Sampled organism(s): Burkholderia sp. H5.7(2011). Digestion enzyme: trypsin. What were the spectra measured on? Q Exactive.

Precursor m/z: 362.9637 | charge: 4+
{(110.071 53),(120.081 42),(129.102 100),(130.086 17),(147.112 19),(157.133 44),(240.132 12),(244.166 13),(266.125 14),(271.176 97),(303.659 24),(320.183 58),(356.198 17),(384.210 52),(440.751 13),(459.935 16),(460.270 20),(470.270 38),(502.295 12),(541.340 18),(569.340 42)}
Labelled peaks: y1 = 147.112, y4 = 502.295, y5²⁺ = 320.183, y7²⁺ = 384.210, y8²⁺ = 440.751, y12³⁺ = 459.935, b4 = 470.270, b5 = 569.340, y1-H2O = 129.102, y1-NH3 = 130.086, a2 = 157.133, a5 = 541.340, internal GAH = 266.125, imm H = 110.071, y12³⁺+i = 460.270
Interpretation: ALREVLGAHVQQK
Assignment confidence: confident, 99%
Calculated monoisotopic mass: 1447.8259 Da
Intensity explained: 72%
Backbone bonds with an ion: 7 of 12
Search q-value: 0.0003
Precursor neutral mass: 1447.826 Da
Stretches of unproven order: L2-E4, G7-A8, V10-Q12